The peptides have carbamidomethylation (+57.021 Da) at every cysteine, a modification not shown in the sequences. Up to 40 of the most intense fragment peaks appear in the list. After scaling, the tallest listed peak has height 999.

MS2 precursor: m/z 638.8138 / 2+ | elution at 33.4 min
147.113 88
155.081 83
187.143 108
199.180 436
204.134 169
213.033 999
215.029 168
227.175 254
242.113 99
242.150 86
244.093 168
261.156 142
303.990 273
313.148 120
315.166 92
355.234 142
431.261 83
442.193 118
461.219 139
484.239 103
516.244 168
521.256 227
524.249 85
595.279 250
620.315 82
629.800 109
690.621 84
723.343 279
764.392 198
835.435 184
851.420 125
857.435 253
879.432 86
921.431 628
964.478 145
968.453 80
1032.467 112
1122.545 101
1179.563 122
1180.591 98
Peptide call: PGSAEATTMGIGGK
ID confidence: near certain
PTMs: none
Theoretical neutral mass: 1275.6129 Da
Explained intensity: 24%
Bonds covered: 10 of 13
Annotation:
- y1, 147.11
- b2, 155.08
- y2, 204.13
- b3, 242.11
- y3, 261.16
- b4, 313.15
- y5, 431.26
- b5, 442.19
- p-H2O++, 629.80
- y8, 764.39
- y9, 835.44
- y10, 964.48
- y12, 1122.55
- y13, 1179.56

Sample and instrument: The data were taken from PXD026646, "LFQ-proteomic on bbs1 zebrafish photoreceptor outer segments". Source organism: Danio rerio. The proteins underwent trypsin digestion. MS2 spectra: HCD, acquired on Q Exactive HF.